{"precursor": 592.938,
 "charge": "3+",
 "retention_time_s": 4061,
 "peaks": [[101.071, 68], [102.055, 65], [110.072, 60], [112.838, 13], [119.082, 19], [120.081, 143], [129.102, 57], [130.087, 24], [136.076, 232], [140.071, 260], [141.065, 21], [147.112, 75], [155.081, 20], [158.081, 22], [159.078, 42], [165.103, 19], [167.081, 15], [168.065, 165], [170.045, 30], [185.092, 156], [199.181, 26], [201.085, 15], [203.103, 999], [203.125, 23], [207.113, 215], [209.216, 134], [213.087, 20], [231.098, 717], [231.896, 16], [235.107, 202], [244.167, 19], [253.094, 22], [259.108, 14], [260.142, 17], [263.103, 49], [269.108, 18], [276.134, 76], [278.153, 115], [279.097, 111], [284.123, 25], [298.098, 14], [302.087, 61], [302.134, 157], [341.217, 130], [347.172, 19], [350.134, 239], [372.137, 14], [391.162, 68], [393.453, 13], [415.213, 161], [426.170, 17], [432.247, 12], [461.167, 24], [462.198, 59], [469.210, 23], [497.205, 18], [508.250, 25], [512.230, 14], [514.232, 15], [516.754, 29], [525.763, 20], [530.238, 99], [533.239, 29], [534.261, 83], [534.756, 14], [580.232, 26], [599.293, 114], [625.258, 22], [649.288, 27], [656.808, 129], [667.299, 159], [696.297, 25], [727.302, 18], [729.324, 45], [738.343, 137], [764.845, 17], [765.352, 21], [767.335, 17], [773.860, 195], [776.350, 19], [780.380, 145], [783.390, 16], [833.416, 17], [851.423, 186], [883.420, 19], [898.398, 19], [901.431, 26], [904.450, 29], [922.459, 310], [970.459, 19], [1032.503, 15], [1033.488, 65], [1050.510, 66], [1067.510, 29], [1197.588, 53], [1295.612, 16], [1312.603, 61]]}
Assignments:
mz,ion
147.112,y1+ +K
278.153,y2+ +M
415.213,y3+ +H
530.238,y4+ +D
667.299,y5+ +H
780.380,y6+ +L
851.423,y7+ +A
922.459,y8+ +A
1050.510,y9+ +Q
525.763,y9++
1197.588,y10+ +F
599.293,y10++
1312.603,y11+ +D
656.808,y11++
738.343,y12++ +Y
773.860,y13++ +A
231.098,b2+ +TE
302.134,b3+ +A
580.232,b5+ +YD
727.302,b6+ +F
129.102,y1-H2O+
130.087,y1-NH3+
260.142,y2-H2O+
512.230,y4-H2O+
649.288,y5-H2O+
833.416,y7-H2O+
904.450,y8-H2O+
1032.503,y9-H2O+
1033.488,y9-NH3+
516.754,y9-H2O++
729.324,y12-H2O++
764.845,y13-H2O++
765.352,y13-NH3++
213.087,b2-H2O+
284.123,b3-H2O+
203.103,a2+
201.085,int EA
207.113,int AY-CO
235.107,int AY
253.094,int HD
263.103,int DF
269.108,int HM
276.134,int FQ
279.097,int YD
347.172,int FQA
350.134,int AYD
391.162,int DFQ
426.170,int YDF
462.198,int DFQA
497.205,int AYDF
101.071,Q immonium
102.055,E immonium
110.072,H immonium
120.081,F immonium
136.076,Y immonium
Peptide candidates:
1. TEAYDFQAALHDHMK 99%
Theoretical neutral mass: 1775.7937 Da; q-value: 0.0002

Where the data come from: Sample species: Arabidopsis thaliana. Proteins were digested with trypsin. Acquisition details: instrument Q Exactive HF, fragmentation HCD.